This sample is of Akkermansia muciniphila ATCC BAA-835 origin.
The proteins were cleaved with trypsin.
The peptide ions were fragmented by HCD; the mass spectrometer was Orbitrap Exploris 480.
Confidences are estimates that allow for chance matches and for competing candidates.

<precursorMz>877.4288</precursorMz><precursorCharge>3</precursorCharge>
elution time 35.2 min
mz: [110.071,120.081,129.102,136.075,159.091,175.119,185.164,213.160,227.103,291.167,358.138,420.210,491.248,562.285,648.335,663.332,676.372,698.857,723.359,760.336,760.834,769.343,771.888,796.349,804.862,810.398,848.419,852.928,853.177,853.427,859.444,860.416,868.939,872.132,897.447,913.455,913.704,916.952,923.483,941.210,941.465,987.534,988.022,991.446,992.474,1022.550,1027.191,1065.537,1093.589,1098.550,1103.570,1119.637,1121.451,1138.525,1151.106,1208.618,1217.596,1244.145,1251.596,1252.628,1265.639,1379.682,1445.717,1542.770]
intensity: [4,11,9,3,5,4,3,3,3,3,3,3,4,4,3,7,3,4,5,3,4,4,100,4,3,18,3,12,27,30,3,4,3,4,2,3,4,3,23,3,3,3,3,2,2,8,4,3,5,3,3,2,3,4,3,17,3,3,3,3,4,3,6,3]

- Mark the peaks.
  y3+ at 291.167, y4+ at 420.210, y5+ at 491.248, y6+ at 562.285, y7+ at 663.332, y8+ at 810.398, y9+ at 923.483, y10+ at 1022.550, y11+ at 1093.589, y12+ at 1208.618, y13+ at 1265.639, y14+ at 1379.682, b4+ at 358.138, b12+ at 1251.596, b15++ at 769.343, b16++ at 804.862, y1-H2O+ at 129.102, b15-H2O++ at 760.336, b15-NH3++ at 760.834, b16-NH3++ at 796.349, F immonium at 120.081

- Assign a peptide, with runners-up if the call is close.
  QGDGTKTDTSFLNGDAVIFTAAEGSK (confidence 99%)

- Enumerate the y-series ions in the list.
  y3, y4, y5, y6, y7, y8, y9, y10, y11, y12, y13 and y14.

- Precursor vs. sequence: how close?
  The mass error is +5.2 ppm, as the calculated m/z is 877.4242.

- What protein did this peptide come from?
  Outer membrane autotransporter barrel domain protein (Amuc_1283, B2URM3), residues 311 to 336.

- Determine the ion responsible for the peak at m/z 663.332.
  That peak, m/z 663.332, is y7+: the last 7 residues (TAAEGSK), charge 1+.